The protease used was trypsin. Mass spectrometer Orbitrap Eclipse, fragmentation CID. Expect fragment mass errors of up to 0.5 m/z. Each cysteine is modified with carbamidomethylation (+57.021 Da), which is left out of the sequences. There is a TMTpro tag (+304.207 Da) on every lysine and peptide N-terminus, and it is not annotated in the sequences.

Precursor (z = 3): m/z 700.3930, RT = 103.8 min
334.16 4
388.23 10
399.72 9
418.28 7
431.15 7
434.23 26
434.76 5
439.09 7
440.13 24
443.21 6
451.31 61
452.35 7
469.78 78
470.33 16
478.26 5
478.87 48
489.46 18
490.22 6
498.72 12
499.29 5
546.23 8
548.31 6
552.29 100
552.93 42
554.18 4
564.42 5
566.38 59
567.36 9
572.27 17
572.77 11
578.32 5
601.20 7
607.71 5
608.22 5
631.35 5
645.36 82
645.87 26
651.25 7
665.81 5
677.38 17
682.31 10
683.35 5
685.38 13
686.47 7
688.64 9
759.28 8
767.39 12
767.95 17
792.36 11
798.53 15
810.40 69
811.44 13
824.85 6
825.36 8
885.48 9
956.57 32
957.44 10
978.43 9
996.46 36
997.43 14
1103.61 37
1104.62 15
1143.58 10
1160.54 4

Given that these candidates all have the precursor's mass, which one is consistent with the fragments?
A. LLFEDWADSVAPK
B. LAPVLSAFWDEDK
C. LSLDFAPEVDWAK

Candidate B, LAPVLSAFWDEDK. Matched fragment ions of the b and y series: 3 for A, 16 for B and 2 for C.

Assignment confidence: very high
Peak annotations: 552.29 -> b8^2+; 645.36 -> b9^2+; 469.78 -> b7-H2O^2+; 810.40 -> y4; 451.31 -> y1; 566.38 -> y2; 478.87 -> b7^2+; 1103.61 -> b8; 996.46 -> y5; 956.57 -> b7; 434.23 -> y1-NH3 or b6-H2O^2+; 489.46 -> b2; 677.38 -> y3-H2O; 572.27 -> y6^2+; 798.53 -> b5; 1104.62 -> b8 iso1; 997.43 -> y5 iso1; 811.44 -> y4 iso1; 685.38 -> b4; 767.39 -> b11^2+; 498.72 -> y5^2+; 792.36 -> y4-H2O; 1143.58 -> y6; 957.44 -> b7 iso1; 567.36 -> y2 iso1; 885.48 -> b6; 399.72 -> b5^2+; 978.43 -> y5-H2O; 651.25 -> y8^2+; 418.28 -> b1; 452.35 -> y1 iso1; 686.47 -> b4 iso1; 443.21 -> b6^2+; 824.85 -> b12^2+; 548.31 -> y2-H2O; 607.71 -> y7^2+